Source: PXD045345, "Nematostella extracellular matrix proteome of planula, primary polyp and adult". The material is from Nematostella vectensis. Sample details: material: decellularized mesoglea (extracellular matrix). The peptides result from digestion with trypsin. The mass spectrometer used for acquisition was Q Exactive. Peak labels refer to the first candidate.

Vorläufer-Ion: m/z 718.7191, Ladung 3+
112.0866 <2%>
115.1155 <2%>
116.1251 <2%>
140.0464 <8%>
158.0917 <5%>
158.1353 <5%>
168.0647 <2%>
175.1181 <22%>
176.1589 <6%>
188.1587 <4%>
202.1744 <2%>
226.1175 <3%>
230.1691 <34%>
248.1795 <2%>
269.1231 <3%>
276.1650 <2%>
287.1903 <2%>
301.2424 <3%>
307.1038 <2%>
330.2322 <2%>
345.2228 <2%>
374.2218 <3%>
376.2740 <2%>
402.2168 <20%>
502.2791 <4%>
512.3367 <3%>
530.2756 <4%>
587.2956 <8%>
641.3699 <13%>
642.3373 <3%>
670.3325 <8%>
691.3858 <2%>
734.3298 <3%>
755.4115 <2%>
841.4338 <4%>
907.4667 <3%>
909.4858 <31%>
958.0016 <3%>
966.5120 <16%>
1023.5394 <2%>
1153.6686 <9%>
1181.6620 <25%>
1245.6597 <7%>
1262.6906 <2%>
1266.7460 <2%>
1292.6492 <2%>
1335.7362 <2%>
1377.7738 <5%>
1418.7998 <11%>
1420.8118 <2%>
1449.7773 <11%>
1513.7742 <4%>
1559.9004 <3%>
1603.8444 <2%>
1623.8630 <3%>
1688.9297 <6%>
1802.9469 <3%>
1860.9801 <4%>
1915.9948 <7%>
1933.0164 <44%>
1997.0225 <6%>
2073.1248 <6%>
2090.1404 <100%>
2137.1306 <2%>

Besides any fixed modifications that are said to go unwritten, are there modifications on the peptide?
Yes (a TMT 6/10/11-plex tag on the N-terminus, oxidation on M5 and a TMT 6/10/11-plex tag on K8).

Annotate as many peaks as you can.
R-NH3 immonium (112.09), y1-NH3 (158.09), y1 (175.12), int(PGA) (226.12), intact tag (230.17), int(PGN) (269.12), b1 (287.19), y3 (345.22), a2 (374.22), b2 (402.22), a3 (502.28), int(PGK[TMT6plex]) (512.34), b3 (530.28), b4 (587.30), y7 (641.37), b5-CH4SO (670.33), b5 (734.33), y8 (755.41), y10 (909.49), b8-CH4SO (1181.66), b8 (1245.66), y11 (1266.75), b10-CH4SO (1335.74), y13 (1420.81), b11-CH4SO (1449.78), b11 (1513.77), b13-CH4SO (1603.84), y16-CH4SO (1688.93), b16-CH4SO (1802.95)

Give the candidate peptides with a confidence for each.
{"[TMT6plex]-GDQGM[Oxidation]PGK[TMT6plex]PGNPGAAGLR": "almost certain, 99%"}

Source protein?
Fibrillar collagen NC1 domain-containing protein (NEMVEDRAFT_v1g205652, A7S288), residues 536 to 553.

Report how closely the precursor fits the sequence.
The mass error is -2.9 ppm, as the calculated m/z is 718.7212.